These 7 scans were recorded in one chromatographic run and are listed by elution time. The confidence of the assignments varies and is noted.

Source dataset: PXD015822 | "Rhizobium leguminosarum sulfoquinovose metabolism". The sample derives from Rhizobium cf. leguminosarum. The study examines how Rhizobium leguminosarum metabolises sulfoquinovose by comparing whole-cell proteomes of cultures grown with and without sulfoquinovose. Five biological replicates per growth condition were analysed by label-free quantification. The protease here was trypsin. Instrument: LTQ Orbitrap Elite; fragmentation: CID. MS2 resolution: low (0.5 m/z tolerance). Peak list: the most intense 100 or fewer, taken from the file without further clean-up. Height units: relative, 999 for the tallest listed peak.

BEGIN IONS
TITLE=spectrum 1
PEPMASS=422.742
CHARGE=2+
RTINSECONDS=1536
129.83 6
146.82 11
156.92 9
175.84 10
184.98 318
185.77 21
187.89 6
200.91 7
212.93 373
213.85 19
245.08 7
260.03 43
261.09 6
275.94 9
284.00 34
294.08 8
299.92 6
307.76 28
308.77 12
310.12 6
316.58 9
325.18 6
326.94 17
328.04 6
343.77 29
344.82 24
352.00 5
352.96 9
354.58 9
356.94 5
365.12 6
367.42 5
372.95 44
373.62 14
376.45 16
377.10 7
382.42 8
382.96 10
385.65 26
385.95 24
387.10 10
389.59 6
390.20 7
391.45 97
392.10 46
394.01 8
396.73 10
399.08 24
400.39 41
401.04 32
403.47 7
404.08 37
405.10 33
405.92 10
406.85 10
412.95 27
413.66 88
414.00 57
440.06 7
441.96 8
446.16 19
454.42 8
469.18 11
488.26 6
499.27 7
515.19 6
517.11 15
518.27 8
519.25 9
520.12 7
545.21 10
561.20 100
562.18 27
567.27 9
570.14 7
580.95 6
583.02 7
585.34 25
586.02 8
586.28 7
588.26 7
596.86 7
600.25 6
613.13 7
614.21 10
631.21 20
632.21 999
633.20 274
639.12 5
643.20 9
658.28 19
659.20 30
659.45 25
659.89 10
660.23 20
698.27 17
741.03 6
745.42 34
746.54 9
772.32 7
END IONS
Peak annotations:
- y6, 632.21
- b2, 212.93
- a2, 184.98
- y6 M+1, 633.20
- y5, 561.20
- prec-H2O²⁺, 413.66
- y2, 260.03
- b3, 284.00
- y7, 745.42
- y5 M+1, 562.18
- b6, 585.34
- b4, 399.08
- y7 M+1, 746.54
Peptide call: VLADGELK
Match confidence: 45%
Not ruled out: VLADGEIK (45%); none of these (10%)
Mass alone cannot separate the I and L versions.

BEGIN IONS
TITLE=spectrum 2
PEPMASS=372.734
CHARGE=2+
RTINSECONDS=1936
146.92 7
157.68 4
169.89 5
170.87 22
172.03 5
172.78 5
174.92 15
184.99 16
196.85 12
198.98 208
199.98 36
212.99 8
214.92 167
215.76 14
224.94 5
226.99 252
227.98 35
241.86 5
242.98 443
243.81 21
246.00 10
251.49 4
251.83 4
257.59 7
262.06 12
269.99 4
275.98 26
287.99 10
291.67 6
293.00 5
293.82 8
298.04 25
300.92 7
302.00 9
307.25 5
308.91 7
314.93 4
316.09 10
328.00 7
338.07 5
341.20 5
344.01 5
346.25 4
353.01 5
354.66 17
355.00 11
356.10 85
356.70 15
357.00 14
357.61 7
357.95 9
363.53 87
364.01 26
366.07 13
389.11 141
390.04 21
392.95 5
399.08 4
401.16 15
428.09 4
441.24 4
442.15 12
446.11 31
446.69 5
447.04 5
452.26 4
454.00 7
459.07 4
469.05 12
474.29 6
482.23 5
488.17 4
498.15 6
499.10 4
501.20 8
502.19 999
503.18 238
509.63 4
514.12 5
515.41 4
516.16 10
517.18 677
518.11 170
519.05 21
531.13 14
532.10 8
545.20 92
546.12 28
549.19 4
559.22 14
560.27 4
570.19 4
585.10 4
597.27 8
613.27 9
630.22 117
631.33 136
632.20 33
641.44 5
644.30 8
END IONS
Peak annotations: none
Peptide call: no reliable match

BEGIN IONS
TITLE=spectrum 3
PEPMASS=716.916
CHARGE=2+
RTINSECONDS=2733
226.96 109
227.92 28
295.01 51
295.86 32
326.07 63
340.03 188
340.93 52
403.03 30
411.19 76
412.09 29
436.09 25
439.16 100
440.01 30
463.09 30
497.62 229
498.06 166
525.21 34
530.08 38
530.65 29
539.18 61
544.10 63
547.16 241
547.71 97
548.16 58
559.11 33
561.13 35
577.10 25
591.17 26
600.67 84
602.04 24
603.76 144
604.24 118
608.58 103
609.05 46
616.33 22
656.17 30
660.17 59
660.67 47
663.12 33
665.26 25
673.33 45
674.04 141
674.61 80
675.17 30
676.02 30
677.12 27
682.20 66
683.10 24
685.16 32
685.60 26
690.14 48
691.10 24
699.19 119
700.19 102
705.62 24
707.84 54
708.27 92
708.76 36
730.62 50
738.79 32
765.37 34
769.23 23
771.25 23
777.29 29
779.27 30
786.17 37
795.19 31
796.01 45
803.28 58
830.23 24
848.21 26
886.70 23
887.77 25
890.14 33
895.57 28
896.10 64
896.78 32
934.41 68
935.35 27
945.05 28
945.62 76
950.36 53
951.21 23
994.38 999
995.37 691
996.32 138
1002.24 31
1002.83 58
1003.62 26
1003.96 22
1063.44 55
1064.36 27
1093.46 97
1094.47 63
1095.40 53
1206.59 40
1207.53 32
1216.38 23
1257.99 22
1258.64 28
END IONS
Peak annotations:
- y9, 994.38
- y9 M+1, 995.37
- y10²⁺, 547.16
- y9²⁺, 497.62
- b3, 340.03
- y11²⁺, 603.76
- b2, 226.96
- b4, 439.16
- y10, 1093.46
- a4, 411.19
- b9-NH3, 934.41
- y10 M+1, 1094.47
- y5, 539.18
- y2-NH3, 295.01
- y11, 1206.59
- b7, 765.37
- y11 M+1, 1207.53
- b4 M+1, 440.01
- b12, 1258.64
- b9-NH3 M+1, 935.35
- y7, 769.23
Peptide call: ILLVPQTEGGLHR
Match confidence: 90%
Not ruled out: nothing close
Modifications: none
Intensity explained: 47%

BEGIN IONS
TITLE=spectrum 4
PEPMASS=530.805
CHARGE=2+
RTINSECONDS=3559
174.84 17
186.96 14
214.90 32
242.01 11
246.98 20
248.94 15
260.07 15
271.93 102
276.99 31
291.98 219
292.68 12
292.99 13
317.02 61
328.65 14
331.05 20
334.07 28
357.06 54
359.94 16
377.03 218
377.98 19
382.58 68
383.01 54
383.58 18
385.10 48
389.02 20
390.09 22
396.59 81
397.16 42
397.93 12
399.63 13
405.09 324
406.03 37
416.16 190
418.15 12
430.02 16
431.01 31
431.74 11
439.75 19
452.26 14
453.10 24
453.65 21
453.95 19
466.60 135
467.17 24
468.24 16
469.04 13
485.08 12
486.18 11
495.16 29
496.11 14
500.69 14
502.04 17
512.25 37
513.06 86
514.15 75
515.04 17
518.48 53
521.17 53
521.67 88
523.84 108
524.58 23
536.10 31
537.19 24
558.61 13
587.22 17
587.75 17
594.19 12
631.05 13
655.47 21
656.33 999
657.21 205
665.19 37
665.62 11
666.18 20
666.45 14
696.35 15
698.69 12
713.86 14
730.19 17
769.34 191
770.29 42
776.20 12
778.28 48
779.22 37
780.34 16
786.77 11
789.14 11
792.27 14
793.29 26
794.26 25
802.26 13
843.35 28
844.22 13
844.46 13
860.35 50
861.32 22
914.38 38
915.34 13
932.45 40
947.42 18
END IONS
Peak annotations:
- y6, 656.33
- b4, 405.09
- b3, 291.98
- a4, 377.03
- y6 M+1, 657.21
- y7, 769.34
- y8²⁺, 466.60
- prec-H2O²⁺, 521.67
- y7 M+1, 770.29
- y8, 932.45
- b4 M+1, 406.03
- b8, 843.35
- b8 M+1, 844.22
Peptide call: AGYLPEVLAK
Match confidence: 95%
Not ruled out: nothing close
Modifications: none
Intensity explained: 50%

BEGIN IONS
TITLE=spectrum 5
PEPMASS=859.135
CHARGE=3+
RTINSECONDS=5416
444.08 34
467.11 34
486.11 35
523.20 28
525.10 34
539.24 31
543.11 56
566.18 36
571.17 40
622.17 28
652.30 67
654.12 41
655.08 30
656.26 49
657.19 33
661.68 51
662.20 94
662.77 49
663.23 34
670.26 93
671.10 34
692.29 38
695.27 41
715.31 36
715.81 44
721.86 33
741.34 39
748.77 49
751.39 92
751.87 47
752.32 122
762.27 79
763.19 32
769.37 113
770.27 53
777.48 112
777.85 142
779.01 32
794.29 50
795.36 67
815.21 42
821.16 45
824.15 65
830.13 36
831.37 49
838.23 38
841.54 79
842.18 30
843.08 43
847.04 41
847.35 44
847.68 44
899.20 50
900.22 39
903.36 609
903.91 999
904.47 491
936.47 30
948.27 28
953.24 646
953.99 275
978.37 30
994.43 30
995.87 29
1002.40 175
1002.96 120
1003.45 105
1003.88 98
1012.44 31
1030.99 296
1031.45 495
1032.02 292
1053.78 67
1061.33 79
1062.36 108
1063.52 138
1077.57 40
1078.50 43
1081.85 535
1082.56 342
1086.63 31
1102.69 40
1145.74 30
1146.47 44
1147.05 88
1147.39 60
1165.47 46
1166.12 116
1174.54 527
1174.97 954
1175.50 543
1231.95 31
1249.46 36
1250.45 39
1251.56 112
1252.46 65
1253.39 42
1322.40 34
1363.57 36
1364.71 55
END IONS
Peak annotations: none
Peptide call: no peptide assigned

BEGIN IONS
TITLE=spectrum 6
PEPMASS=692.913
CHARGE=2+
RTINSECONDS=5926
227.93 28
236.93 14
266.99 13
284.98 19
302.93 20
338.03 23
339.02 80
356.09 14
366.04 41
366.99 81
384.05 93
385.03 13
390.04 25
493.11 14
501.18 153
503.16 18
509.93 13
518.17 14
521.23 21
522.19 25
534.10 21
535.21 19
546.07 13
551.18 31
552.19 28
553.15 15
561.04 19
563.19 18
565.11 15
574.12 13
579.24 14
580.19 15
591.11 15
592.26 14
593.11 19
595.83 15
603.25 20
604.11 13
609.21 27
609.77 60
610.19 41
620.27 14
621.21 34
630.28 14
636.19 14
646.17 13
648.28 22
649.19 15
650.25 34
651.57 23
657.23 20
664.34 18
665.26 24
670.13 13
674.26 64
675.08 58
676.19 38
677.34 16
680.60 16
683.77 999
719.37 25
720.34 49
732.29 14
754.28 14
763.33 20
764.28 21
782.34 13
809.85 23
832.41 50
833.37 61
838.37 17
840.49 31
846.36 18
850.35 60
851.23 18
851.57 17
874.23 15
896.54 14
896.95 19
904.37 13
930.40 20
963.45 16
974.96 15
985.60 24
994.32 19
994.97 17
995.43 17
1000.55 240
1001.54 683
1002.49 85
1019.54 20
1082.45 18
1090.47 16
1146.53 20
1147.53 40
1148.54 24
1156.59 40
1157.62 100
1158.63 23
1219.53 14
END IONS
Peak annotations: none
Peptide call: unassigned

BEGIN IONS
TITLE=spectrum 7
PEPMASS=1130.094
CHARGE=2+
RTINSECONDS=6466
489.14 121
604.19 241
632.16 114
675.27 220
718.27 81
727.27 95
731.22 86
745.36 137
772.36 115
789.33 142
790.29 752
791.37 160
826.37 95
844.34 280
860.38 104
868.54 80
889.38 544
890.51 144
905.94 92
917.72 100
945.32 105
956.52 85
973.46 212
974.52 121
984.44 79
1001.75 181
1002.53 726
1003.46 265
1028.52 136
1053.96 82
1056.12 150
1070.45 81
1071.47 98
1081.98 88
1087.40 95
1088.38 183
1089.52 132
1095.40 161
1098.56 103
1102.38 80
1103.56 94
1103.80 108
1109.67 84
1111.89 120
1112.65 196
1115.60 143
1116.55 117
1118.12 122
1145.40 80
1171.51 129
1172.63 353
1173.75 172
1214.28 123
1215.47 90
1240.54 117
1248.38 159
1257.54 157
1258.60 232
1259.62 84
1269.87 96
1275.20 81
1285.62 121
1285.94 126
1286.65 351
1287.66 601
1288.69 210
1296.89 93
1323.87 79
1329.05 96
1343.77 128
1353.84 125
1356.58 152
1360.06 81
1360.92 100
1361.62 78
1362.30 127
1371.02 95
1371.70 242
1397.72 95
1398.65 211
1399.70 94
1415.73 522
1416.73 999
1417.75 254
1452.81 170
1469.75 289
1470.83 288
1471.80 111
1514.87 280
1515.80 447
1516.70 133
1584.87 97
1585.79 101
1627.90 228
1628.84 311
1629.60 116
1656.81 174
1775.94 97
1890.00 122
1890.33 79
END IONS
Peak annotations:
- b13, 1287.66
- b15, 1415.73
- y12, 1286.65
- y8, 844.34
- b6, 604.19
- b7, 675.27
- b11, 973.46
- b15-NH3, 1398.65
- b13 M+1, 1288.69
- y13, 1343.77
- b11 M+1, 974.52
- y16 M+1, 1585.79
- y16, 1584.87
- b15-H2O or y14-NH3, 1397.72
- y8-H2O, 826.37
- b15-NH3 M+1, 1399.70
- b11-NH3, 956.52
Peptide call: IPQGHAAIGAGQWAGTIGLDTPK
Match confidence: 25%
Not ruled out: VTRLNSSQAASVALNAVDTQGR picked at isotope +1 (20%); none of these (55%)
The evidence is split between these peptides.